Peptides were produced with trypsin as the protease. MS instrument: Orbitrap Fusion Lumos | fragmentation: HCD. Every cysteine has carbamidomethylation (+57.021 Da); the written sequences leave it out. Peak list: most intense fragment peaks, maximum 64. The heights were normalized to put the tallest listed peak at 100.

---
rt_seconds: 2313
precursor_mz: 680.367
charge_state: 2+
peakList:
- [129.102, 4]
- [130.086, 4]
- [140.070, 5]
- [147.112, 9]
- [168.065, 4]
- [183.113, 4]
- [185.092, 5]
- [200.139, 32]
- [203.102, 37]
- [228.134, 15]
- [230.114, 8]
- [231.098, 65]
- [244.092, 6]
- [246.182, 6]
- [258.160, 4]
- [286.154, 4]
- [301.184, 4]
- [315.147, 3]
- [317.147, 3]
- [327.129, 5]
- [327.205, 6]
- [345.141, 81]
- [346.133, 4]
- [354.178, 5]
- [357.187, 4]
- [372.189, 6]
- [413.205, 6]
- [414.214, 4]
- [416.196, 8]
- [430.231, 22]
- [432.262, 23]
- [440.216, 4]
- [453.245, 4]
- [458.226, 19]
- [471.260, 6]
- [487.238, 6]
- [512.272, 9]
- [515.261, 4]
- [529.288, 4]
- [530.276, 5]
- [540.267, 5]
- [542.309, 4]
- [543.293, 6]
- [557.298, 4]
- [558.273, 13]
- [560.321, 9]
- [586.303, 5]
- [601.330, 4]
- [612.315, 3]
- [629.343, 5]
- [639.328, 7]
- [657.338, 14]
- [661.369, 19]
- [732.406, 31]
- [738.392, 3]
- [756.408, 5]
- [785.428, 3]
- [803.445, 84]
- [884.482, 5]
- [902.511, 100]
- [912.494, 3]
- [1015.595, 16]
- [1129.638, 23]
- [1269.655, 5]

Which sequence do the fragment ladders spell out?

Precursor (2+) at m/z 680.367: neutral mass 1358.719 Da.

y series, read from the C-terminus, beginning at water plus a proton (19.018):
y1 147.112: +128.094 = K
y2 246.182: +99.070 = V
y3 432.262: +186.080 = W
y4 560.321: +128.059 = Q
y5 661.369: +101.048 = T
y6 732.406: +71.037 = A
y7 803.445: +71.039 = A
y8 902.511: +99.066 = V
y9 1015.595: +113.084 = L/I
y10 1129.638: +114.043 = N
End of the y ladder to MH+: 230.09 = a gap (could be E + T, in either order)

With a proton (1.007) as the starting point, the b ladder from the N-terminus reads:
b2 231.098: +230.091 = a gap (could be E + T, or M + V, in either order)
b3 345.141: +114.043 = N
b4 458.226: +113.085 = L/I
b5 557.298: +99.072 = V

That gives (230.091 Da)NLVAATQWVK; these steps do not settle the rest. Any L could be I.

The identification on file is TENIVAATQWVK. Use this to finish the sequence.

230.091 = TE (calculated 230.090)
The whole peptide comes to 1358.719 Da, against 1358.719 measured.

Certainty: 99%
Peak labels:
mz,ion
129.10,y1-18
130.09,y1-17
147.11,y1
200.14,int(NI-28)
203.10,a2
228.13,int(NI)
230.11,int(TQ)
231.10,b2
244.09,int(EN)
246.18,y2
258.16,int(WV-28)
286.15,int(WV)
315.15,int(QW)
317.15,a3
327.13,b3-18
327.21,int(NIV)
345.14,b3
372.19,int(AATQ)
414.21,int(QWV)
416.20,int(TQW)
430.23,a4
432.26,y3
440.22,b4-18
458.23,b4
515.26,int(TQWV)
540.27,b5-17
542.31,y4-18
543.29,y4-17
557.30,b5
560.32,y4
661.37,y5
732.41,y6
785.43,y7-18
803.45,y7
902.51,y8
1015.60,y9
1129.64,y10